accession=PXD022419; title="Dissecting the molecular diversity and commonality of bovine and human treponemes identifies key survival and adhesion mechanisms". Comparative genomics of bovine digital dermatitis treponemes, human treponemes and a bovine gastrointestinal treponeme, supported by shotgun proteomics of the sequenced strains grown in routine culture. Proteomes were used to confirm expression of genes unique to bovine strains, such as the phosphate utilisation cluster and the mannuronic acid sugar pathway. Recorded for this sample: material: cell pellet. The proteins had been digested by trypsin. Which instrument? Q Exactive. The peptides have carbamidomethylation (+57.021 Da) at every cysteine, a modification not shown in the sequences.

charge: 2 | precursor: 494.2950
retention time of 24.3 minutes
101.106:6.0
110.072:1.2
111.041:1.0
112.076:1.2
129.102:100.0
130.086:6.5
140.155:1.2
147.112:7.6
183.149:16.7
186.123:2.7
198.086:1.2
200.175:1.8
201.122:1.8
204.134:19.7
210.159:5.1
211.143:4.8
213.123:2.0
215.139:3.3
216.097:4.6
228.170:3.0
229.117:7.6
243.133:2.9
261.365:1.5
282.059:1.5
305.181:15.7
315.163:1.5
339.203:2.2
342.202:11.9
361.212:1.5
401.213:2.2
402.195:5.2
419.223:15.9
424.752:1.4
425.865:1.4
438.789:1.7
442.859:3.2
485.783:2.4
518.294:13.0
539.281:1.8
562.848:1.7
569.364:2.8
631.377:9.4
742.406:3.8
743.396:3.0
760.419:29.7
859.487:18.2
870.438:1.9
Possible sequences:
1. KVELVNTGK: 99%
Mods: none
Elemental formula: C43H78N12O14
Precursor error: -0.6 ppm
Cleavages seen: 8 of 8
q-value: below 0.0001
From protein: Nucleotide sugar dehydrogenase (HMPREF9195_00266, A0AA87NT00)
Residues: 50-58
Peak identities: 101.106 = a1, 129.102 = y1-H2O, 130.086 = y1-NH3, 147.112 = y1, 186.123 = y2-H2O, 198.086 = int(NT-H2O), 200.175 = a2, 201.122 = int(VE-CO), 204.134 = y2, 210.159 = b2-H2O, 211.143 = b2-NH3, 215.139 = int(EL-CO), 216.097 = int(NT), 228.170 = b2, 229.117 = int(VE), 243.133 = int(EL), 305.181 = y3, 315.163 = int(VNT), 339.203 = b3-H2O, 342.202 = b6++, 401.213 = y4-H2O, 402.195 = y4-NH3, 419.223 = y4, 485.783 = parent-NH3++, 518.294 = y5, 569.364 = b5, 631.377 = y6, 742.406 = y7-H2O, 743.396 = y7-NH3, 760.419 = y7, 859.487 = y8